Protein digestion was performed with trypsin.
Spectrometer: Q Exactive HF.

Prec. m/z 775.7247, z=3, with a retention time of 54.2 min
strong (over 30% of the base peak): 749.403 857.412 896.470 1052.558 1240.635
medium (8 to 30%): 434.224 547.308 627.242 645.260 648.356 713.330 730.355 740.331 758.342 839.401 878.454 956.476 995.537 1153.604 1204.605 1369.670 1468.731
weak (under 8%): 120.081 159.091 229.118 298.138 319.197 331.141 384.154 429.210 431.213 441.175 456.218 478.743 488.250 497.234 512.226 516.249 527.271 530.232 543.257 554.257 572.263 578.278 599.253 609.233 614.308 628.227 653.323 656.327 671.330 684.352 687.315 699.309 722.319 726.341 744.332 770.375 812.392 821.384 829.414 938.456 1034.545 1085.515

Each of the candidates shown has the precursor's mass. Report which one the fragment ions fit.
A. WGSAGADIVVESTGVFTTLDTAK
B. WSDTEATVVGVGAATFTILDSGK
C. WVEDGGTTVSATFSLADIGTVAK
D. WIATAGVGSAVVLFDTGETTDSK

A fits best.

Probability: 0.98
Fragment assignments:
m/z 120.08: Imm-F
m/z 159.09: Imm-W
m/z 229.12: internal-DI
m/z 319.20: y3
m/z 331.14: b3
m/z 431.21: internal-TTLD
m/z 434.22: y4
m/z 512.23: b6-H2O
m/z 530.23: b6
m/z 547.31: y5
m/z 627.24: b7-H2O
m/z 645.26: b7
m/z 648.36: y6
m/z 740.33: b8-H2O
m/z 749.40: y7
m/z 758.34: b8
m/z 829.41: a9
m/z 839.40: b9-H2O
m/z 857.41: b9
m/z 878.45: y8-H2O
m/z 896.47: y8
m/z 938.46: b10-H2O
m/z 956.48: b10
m/z 995.54: y9
m/z 1034.55: y10-H2O
m/z 1052.56: y10
m/z 1085.52: b11
m/z 1153.60: y11
m/z 1240.64: y12
m/z 1369.67: y13
m/z 1468.73: y14